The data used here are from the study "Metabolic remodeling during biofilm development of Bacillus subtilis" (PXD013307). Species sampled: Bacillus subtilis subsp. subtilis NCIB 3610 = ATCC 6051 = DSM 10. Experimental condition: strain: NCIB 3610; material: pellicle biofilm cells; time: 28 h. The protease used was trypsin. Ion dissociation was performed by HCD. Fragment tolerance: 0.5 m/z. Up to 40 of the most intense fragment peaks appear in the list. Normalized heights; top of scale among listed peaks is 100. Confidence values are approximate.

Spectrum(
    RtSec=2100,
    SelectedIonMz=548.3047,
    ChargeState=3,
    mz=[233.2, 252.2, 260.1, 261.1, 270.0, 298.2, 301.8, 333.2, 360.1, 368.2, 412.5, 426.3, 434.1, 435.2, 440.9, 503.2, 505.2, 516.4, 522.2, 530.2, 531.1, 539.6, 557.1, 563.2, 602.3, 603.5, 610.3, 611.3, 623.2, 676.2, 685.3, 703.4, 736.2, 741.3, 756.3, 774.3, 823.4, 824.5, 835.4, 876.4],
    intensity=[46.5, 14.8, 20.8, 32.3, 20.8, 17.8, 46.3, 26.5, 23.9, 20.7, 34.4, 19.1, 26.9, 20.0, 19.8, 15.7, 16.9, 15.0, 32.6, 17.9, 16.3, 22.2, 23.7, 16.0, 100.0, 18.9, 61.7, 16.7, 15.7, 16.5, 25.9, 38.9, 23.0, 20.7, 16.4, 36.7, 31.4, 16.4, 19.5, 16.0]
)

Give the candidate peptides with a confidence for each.
- AIKPTVMQATPATWK [very high]

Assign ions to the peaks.
602.3	y5
610.3	b6
301.8	y5++
703.4	y6
774.3	y7
434.1	y3
333.2	y2
685.3	y6-H2O
741.3	b7
426.3	b8-H2O++
603.5	y5 iso1
505.2	y4
611.3	b6 iso1

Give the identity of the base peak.
m/z 602.3 is assigned as y5, that is, the last 5 residues (PATWK), charge 1+.

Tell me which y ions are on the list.
y2, y3, y4, y5, y6 and y7.

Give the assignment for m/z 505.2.
The ion at m/z 505.2 is y4, corresponding to the last 4 residues (ATWK), charge 1+.